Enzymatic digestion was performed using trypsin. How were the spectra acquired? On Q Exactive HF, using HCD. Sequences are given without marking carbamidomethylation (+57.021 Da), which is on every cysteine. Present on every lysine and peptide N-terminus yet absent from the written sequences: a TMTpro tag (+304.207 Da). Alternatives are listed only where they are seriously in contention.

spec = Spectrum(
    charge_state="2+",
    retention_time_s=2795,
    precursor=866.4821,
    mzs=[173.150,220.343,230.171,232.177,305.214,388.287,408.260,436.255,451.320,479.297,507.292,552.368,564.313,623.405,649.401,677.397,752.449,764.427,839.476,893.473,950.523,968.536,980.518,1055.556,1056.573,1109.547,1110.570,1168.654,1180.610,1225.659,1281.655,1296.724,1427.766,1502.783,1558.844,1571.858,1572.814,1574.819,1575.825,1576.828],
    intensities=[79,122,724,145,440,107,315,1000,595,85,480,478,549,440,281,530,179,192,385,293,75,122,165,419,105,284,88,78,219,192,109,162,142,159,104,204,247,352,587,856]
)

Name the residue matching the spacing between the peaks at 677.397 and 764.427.
A difference of 87.030 is observed; it matches serine (S), residue mass 87.032.

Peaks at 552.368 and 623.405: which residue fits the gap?
The observed gap, 71.037, agrees with the residue mass of alanine (A), 71.037.

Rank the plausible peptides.
MAGISESEATK (prob. 0.90)

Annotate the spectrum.
451.320 y1 | 552.368 y2 | 623.405 y3 | 752.449 y4 | 839.476 y5 | 1055.556 y7 | 1225.659 y9 | 436.255 b1 | 507.292 b2 | 564.313 b3 | 677.397 b4 | 764.427 b5 | 893.473 b6 | 1109.547 b8 | 408.260 a1 | 479.297 a2 | 649.401 a4 | 305.214 whole tag

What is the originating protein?
NAD-dependent malic enzyme 2, mitochondrial (NAD-ME2, Q8L7K9), residues 356 to 366 (other genes whose proteins hold it: 3).